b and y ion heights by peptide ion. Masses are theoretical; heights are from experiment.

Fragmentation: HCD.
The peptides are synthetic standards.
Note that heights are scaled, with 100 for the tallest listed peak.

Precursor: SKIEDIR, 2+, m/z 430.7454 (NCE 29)
175.119	16	y1
216.134	28	b2
288.203	30	y2
329.218	8	b3
387.229	9	y6++
403.230	12	y3
532.273	46	y4
573.288	1	b5
645.357	100	y5

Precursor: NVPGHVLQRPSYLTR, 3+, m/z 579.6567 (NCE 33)
175.119	4	y1
214.119	5	b2
510.783	2	y8++
567.325	12	y9++
616.859	13	y10++
685.389	6	y11++
713.899	12	y12++
736.399	3	y6
762.426	100	y13++

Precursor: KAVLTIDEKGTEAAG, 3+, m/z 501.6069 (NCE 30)
147.076	100	y2
200.139	13	b2
218.114	7	y3
299.208	47	b3
412.292	70	b4
513.340	63	b5
578.832	13	b11++
626.424	47	b6
633.320	7	y7
643.354	87	b12++
678.872	80	b13++
741.451	30	b7
762.363	3	y8
870.493	30	b8
877.390	10	y9
998.588	7	b9